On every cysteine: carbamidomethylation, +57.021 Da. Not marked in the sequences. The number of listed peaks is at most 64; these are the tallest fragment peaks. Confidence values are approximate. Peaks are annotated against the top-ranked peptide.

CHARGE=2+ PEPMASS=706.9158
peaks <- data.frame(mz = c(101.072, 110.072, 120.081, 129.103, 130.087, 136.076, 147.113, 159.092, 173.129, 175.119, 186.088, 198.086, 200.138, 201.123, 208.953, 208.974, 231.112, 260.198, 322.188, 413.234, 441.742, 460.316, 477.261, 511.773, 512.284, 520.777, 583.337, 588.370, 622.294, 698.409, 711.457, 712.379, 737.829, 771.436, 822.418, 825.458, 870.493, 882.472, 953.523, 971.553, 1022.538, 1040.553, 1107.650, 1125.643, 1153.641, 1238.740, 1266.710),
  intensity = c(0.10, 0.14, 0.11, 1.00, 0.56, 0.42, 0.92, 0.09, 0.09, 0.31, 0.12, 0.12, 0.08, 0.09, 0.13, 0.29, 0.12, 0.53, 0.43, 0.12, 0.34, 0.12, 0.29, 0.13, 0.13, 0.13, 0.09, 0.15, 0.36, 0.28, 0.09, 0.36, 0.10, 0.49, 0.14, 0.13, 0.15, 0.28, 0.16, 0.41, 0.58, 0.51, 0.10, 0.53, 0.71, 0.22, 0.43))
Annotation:
147.11  y1 +K
260.20  y2 +I
460.32  y4 +SL
588.37  y6 +GA
512.28  b4
583.34  b5 +A
712.38  b6 +E
825.46  b7 +I
413.23  b7++
882.47  b8 +G
441.74  b8++
953.52  b9 +A
477.26  b9++
1040.55  b10 +S
520.78  b10++
1153.64  b11 +L
1266.71  b12 +I
129.10  y1-H2O
130.09  y1-NH3
1125.64  y11-NH3
1022.54  b10-H2O
511.77  b10-H2O++
698.41  p-NH3++
173.13  internal SL-CO
201.12  internal SL
101.07  imm. Q
Best match: NRQIAEIGASLIK
How sure: 99%
Share of listed intensity explained: 66%; Precursor neutral mass: 1411.817 Da

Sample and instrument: Cleaved with trypsin. MS2 spectra: HCD, acquired on Q Exactive.